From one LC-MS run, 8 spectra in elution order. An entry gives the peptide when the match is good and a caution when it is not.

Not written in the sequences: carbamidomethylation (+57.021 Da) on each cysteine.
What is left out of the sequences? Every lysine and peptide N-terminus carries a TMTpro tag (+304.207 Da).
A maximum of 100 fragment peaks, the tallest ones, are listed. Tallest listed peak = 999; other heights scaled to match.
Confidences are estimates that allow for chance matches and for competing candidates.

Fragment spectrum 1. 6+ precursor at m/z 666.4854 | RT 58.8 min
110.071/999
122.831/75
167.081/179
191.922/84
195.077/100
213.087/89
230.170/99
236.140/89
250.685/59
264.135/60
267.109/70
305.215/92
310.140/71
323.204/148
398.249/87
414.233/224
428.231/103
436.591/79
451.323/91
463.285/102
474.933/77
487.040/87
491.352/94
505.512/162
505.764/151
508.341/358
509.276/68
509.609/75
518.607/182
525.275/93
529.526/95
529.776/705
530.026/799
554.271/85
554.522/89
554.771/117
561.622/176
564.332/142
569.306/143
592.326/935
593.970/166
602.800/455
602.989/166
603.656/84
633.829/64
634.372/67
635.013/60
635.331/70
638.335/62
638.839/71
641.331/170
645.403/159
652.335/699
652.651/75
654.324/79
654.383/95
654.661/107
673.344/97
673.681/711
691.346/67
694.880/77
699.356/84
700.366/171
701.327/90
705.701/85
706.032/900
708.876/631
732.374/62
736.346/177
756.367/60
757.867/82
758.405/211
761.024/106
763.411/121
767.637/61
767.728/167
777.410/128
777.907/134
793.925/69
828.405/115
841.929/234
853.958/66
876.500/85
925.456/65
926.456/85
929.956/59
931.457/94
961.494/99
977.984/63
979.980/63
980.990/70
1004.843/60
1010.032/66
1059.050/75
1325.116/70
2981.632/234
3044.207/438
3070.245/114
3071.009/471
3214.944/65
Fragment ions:
451.323  y1 +K
508.341  y2 +G
645.403  y3 +H
323.204  y3^2+
398.249  y5^3+ +KD
654.383  y6^2+ +D
436.591  y6^3+
474.933  y7^3+ +D
463.285  b2 +TG
592.326  b3 +E
701.327  b10^2+
757.867  b11^2+ +L
961.494  y12-H3PO4^2+
758.405  b5-H3PO4
602.800  b9-H3PO4^2+
652.335  b10-H3PO4^2+
708.876  b11-H3PO4^2+
777.410  b12-H3PO4^2+
841.929  b13-H3PO4^2+
564.332  a3
310.140  int(PPD)
699.356  int(PHDVLH)
110.071  Imm-H
305.215  intact tag
777.907  b12-H3PO4^2+ isotope
First choice: TGEPS[+79.9663]PPHDVLHEPPDTVS[+79.9663]DDDKDHGK (low, 55%); else TGEPS[+79.9663]PPHDVLHEPPDT[+79.9663]VSDDDKDHGK (low, 40%)

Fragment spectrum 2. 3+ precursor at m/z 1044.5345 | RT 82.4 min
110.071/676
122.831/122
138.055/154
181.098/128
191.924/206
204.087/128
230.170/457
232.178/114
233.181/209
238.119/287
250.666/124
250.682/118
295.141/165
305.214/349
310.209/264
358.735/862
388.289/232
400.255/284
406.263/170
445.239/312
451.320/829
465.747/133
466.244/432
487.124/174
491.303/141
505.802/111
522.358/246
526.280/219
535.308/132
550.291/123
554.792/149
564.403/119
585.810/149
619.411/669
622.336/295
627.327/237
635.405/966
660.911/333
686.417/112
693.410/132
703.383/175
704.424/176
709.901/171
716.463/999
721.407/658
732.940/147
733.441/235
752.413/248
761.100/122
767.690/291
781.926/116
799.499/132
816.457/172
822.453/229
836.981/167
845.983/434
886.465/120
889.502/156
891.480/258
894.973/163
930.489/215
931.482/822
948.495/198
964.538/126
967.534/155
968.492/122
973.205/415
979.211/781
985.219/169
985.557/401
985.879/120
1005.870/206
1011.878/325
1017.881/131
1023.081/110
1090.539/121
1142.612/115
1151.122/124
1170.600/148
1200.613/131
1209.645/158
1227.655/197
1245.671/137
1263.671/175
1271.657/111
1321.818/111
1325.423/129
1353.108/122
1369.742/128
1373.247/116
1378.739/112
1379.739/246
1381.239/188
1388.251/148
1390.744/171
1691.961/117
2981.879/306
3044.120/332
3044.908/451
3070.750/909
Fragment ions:
451.320  y1 +K
635.405  y3 +PS
709.901  y7^2+
781.926  y9^2+ +GS
894.973  y11^2+ +PE
406.263  b1 +T
535.308  b2 +E
622.336  b3 +S
721.407  b4 +V
822.453  b5 +T
704.424  y4-H3PO4
660.911  y7-H3PO4^2+
732.940  y9-H3PO4^2+
845.983  y11-H3PO4^2+
886.465  y11-NH3^2+
889.502  y12-H3PO4^2+
1023.081  y15-H3PO4^2+
891.480  b6-H3PO4
948.495  b7-H3PO4
1245.671  b10-H3PO4
693.410  a4
1011.878  prec-H3PO4^3+
305.214  intact tag
733.441  y9-H3PO4^2+ isotope
First choice: TESVTS[+79.9663]GPLSPEGSPSKS[+79.9663]PSK (high, 95%)

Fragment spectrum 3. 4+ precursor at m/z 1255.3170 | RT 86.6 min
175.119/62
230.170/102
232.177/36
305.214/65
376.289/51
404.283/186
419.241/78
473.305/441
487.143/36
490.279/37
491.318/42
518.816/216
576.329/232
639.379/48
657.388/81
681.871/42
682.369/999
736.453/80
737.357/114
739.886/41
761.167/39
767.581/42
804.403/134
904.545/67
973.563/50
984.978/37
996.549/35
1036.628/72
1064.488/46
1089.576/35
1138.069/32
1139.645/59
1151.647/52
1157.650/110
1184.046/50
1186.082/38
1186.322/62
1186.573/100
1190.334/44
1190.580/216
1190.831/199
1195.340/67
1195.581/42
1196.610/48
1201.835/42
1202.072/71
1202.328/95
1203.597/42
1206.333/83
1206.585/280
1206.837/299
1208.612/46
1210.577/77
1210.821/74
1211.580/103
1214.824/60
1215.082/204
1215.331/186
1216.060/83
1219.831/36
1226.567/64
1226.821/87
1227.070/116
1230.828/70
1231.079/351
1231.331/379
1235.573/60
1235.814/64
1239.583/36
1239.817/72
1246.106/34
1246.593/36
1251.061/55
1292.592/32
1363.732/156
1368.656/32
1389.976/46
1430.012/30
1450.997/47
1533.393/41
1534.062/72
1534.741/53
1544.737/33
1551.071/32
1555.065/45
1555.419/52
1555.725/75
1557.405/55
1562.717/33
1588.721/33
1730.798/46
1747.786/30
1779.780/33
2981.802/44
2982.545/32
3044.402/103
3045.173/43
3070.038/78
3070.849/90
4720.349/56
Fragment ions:
175.119  y1 +R
419.241  y3 +PF
490.279  y4 +A
1036.628  y6 +KN
518.816  y6^2+
1151.647  y7 +D
576.329  y7^2+
1363.732  y9 +PD
682.369  y9^2+
739.886  y10^2+ +D
804.403  y11^2+ +E
1064.488  y16^2+
1216.060  y19^2+ +M[+15.9949]GV
1450.997  y34^3+
404.283  b1 +V
1184.046  y19-CH4SO^2+
473.305  b2-H3PO4
657.388  b4-H3PO4
737.357  b4-H2O
996.549  b14-H3PO4^2+
376.289  a1
1230.828  prec-H3PO4^4+
1251.061  prec-NH3^4+
305.214  intact tag
1231.079  prec-H3PO4^4+ isotope
1231.331  prec-H3PO4^4+ 2nd isotope
First choice: VS[+79.9663]PSPSQESLSSSKS[+79.9663]DTDM[+15.9949]GVCSGTDEDPDDKNAPFR (very low, 15%); else VSPS[+79.9663]PSQESLSSSKS[+79.9663]DTDM[+15.9949]GVCSGTDEDPDDKNAPFR (very low, 10%); else VS[+79.9663]PSPSQESLSSSKSDT[+79.9663]DM[+15.9949]GVCSGTDEDPDDKNAPFR (very low, 5%); else VS[+79.9663]PSPSQES[+79.9663]LSSSKSDTDM[+15.9949]GVCSGTDEDPDDKNAPFR (very low, 5%)

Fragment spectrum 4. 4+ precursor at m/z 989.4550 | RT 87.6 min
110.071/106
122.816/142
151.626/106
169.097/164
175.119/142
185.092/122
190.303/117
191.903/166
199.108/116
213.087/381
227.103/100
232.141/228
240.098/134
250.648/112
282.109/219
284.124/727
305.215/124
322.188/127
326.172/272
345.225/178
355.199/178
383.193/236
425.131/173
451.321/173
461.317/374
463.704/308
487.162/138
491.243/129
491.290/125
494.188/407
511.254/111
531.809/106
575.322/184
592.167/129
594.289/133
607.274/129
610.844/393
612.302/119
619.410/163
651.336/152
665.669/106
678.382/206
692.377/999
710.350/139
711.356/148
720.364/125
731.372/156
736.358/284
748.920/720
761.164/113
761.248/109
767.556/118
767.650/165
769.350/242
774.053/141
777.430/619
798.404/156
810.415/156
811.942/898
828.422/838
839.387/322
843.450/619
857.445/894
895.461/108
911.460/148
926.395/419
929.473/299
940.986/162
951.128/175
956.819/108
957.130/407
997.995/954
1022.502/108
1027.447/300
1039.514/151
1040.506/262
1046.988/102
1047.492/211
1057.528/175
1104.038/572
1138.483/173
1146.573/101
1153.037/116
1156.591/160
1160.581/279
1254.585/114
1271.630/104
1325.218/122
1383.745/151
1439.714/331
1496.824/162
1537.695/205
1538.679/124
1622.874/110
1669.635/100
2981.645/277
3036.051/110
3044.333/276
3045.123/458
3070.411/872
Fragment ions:
175.119  y1 +R
232.141  y2 +G
345.225  y3 +L
575.322  y5 +TE
926.395  y8 +PSS[+79.9663]
463.704  y8^2+
1027.447  y9 +T
1254.585  y11 +VQ
1537.695  y14 +PAD
769.350  y14^2+
461.317  b1 +R
531.809  b7^2+
610.844  b9^2+ +SA
1383.745  b10 +Y
692.377  b10^2+
1496.824  b11 +I
748.920  b11^2+
777.430  b12^2+ +G
857.445  b13^2+ +C
1046.988  b16^2+ +PS[+79.9663]D
1153.037  b18^2+ +PD
731.372  y7-H3PO4
828.422  y8-H3PO4
929.473  y9-H3PO4
1057.528  y10-H3PO4
1138.483  y10-NH3
1156.591  y11-H3PO4
1271.630  y12-H3PO4
1439.714  y14-H3PO4
720.364  y14-H3PO4^2+
997.995  b16-H3PO4^2+
1104.038  b18-H3PO4^2+
1160.581  b19-H3PO4^2+
169.097  int(PA)
185.092  int(PS)
199.108  int(TP)
213.087  int(DP)
284.124  int(PAD)
326.172  int(PDL)
383.193  int(PADV)
511.254  int(PADVQ)
592.167  int(PS[+79.9663]DPD)
612.302  int(PADVQT)
110.071  Imm-H
305.215  intact tag
1047.492  b16^2+ isotope
First choice: RPPGVHNSAYIGCPS[+79.9663]DPDLPADVQTPSS[+79.9663]TELGR (low, 55%); else RPPGVHNSAYIGCPS[+79.9663]DPDLPADVQTPSST[+79.9663]ELGR (very low, 30%); else RPPGVHNSAYIGCPS[+79.9663]DPDLPADVQTPS[+79.9663]STELGR (very low, 10%)

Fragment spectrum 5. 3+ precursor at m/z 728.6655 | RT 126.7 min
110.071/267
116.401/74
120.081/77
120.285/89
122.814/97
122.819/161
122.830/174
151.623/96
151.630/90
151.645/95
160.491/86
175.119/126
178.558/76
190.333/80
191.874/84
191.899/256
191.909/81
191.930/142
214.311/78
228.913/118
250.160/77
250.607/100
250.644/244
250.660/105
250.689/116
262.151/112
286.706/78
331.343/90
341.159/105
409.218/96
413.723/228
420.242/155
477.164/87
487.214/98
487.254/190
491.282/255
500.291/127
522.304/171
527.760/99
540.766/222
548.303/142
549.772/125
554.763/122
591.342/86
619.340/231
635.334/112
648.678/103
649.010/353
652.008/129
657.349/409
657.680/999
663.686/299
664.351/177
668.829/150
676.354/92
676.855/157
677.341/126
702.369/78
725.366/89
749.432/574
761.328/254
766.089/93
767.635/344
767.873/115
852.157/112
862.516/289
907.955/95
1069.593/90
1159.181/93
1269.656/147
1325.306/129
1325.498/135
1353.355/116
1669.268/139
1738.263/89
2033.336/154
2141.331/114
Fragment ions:
175.119  y1 +R
262.151  y2 +S
409.218  y3 +F
522.304  y4 +L
749.432  y6 +NL
862.516  y7 +I
500.291  y8^2+ +H
420.242  b1 +D
548.303  b2 +Q
619.340  b3 +A
491.282  y8-H2O^2+
702.369  b4-H3PO4
591.342  a3
110.071  Imm-H
120.081  Imm-F
First choice: DQAT[+79.9663]S[+79.9663]MSHINLLFSR (low, 50%); else DQATS[+79.9663]MS[+79.9663]HINLLFSR (very low, 30%); else DQAT[+79.9663]SMS[+79.9663]HINLLFSR (very low, 20%)

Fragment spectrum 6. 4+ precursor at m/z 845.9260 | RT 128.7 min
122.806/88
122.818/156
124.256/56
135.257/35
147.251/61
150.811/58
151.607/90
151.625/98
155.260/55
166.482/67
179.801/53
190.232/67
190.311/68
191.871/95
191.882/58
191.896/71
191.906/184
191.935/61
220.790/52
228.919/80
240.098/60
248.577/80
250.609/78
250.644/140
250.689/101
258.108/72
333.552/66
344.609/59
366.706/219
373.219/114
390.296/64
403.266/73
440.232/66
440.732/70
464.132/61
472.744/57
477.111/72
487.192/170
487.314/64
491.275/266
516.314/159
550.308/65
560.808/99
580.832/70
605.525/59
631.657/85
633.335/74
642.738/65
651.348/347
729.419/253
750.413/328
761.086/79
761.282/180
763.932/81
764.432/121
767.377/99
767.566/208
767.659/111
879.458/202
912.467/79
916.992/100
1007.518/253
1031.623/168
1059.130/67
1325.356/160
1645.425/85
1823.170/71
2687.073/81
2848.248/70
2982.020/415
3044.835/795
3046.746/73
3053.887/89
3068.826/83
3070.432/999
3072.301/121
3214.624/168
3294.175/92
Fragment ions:
373.219  y3 +PTR
403.266  y4^2+ +K
1031.623  y6 +PE
516.314  y6^2+
580.832  y7^2+ +E
729.419  y10^2+ +PTV
651.348  b3 +NMT
750.413  b4 +V
879.458  b5 +E
1007.518  b6 +Q
763.932  y11-H3PO4^2+
633.335  b3-H2O
764.432  y11-H3PO4^2+ isotope
First choice: NMTVEQLLTGS[+79.9663]PTS[+79.9663]PTVEPEKPTR (moderate, 65%); else NMTVEQLLTGSPT[+79.9663]S[+79.9663]PTVEPEKPTR (very low, 15%); else NMTVEQLLT[+79.9663]GSPTS[+79.9663]PTVEPEKPTR (very low, 10%)

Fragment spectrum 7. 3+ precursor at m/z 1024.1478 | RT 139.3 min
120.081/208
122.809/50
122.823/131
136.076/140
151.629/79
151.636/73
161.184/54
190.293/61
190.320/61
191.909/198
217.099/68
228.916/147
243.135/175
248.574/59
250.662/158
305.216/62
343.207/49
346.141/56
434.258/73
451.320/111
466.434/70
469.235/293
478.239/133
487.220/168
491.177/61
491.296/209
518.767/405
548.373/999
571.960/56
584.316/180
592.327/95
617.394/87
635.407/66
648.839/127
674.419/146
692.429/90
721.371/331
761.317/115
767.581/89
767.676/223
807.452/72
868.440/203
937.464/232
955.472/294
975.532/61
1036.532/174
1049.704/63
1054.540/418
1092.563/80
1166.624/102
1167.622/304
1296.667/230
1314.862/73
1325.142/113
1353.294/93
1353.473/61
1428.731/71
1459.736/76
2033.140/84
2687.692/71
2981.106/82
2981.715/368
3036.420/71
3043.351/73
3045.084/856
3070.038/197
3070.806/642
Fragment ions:
451.320  y1 +K
548.373  y2 +P
635.407  y3 +S
692.429  y4 +G
434.258  b1 +E
592.327  b3 +SA
721.371  b4 +E
868.440  b5 +F
955.472  b6 +S
1054.540  b7 +V
1167.622  b8 +L
1296.667  b9 +E
1459.736  b10 +Y
617.394  y3-H2O
674.419  y4-H2O
1166.624  y9-H3PO4
937.464  b6-H2O
1036.532  b7-H2O
120.081  Imm-F
136.076  Imm-Y
305.216  intact tag
First choice: ESAEFSVLEYSEMGSS[+79.9663]FNGSPK (low, 55%); else ESAEFSVLEYSEMGS[+79.9663]SFNGSPK (very low, 35%); else ESAEFSVLEYSEMGSSFNGS[+79.9663]PK (very low, 5%)

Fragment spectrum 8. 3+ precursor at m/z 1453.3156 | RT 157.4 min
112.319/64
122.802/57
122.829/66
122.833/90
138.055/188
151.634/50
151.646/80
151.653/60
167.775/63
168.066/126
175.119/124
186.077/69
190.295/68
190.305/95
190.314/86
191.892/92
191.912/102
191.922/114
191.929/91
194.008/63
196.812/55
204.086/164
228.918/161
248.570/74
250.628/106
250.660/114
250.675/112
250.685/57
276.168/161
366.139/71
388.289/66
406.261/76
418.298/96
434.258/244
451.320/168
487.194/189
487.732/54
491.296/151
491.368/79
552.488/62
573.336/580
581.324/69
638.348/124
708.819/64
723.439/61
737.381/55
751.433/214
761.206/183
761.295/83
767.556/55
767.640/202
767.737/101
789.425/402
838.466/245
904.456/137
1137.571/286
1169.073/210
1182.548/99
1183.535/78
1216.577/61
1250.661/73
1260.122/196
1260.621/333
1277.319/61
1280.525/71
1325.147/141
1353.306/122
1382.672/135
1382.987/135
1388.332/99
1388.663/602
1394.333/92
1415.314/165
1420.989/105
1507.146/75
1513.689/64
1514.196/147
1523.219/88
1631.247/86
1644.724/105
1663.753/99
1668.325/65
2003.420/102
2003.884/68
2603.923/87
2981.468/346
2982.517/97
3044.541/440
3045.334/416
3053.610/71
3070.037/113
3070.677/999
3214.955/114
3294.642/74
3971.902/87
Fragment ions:
175.119  y1 +R
276.168  y2 +T
573.336  y5 +PSI
1280.525  y10
434.258  b1 +E
581.324  b2 +F
638.348  b3 +G
751.433  b4 +I
838.466  b5 +S
1137.571  b8 +PSD
1250.661  b9 +I
789.425  y7-H3PO4
904.456  y8-H3PO4
1182.548  y10-H3PO4
1644.724  y14-H3PO4
406.261  a1
723.439  a4
First choice: EFGISPSDIPFSQGGGSRPDLS[+79.9663]PSYDYDDFS[+79.9663]PSITR (moderate, 65%); else EFGISPSDIPFS[+79.9663]QGGGSRPDLSPSYDYDDFS[+79.9663]PSITR (very low, 10%); else EFGISPSDIPFSQGGGS[+79.9663]RPDLSPSYDYDDFS[+79.9663]PSITR (very low, 10%)

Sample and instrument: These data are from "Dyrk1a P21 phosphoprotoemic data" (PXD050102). Sample species: Mus musculus. Conditions of this sample: material: whole brain; time: postnatal day 21; extract: phosphopeptide immunoaffinity enrichment. Protease used: trypsin. MS2 spectra: HCD, acquired on Orbitrap Fusion.